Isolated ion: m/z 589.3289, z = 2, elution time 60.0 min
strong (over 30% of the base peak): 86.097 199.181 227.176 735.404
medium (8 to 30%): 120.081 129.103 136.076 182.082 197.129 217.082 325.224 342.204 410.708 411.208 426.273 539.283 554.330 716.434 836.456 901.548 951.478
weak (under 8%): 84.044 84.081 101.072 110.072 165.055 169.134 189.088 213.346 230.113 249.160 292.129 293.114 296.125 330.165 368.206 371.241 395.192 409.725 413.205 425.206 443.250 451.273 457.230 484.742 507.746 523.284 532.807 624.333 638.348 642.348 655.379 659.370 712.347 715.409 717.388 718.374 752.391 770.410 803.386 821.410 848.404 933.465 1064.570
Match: LLDTPVKTQY
Posterior probability: 99%
Calculated monoisotopic mass: 1176.6390 Da | Mass error: +3.6 ppm | Matched intensity: 72% | Protein match: Methylcytosine dioxygenase TET2 (TET2, Q6N021) | Location: 1119-1128 | Organism: Homo sapiens | Measured neutral mass: 1176.643 Da | Order not fixed by the main ion series: K7-Q9
Fragment matches:
182.082: y1
539.283: y4
638.348: y5
735.404: y6
368.206: y6(2+)
836.456: y7
951.478: y8
1064.570: y9
227.176: b2
342.204: b3
443.250: b4
292.129: y2-18
293.114: y2-17
717.388: y6-18
718.374: y6-17
409.725: y7-18(2+)
933.465: y8-18
199.181: a2
169.134: int. PV-28
189.088: int. DT-28
197.129: int. PV
217.082: int. DT
230.113: int. TQ
325.224: int. PVK
330.165: int. LDT
413.205: int. DTPV
426.273: int. TPVK
554.330: int. PVKTQ
84.044: imm(Q-17)
84.081: imm(K-17)
86.097: imm(L/I)
101.072: imm(Q)
136.076: imm(Y)

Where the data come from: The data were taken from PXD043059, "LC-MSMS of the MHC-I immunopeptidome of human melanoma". Source organism: Homo sapiens. The peptides went into the measurement without being digested by a protease. Instrument: orbitrap.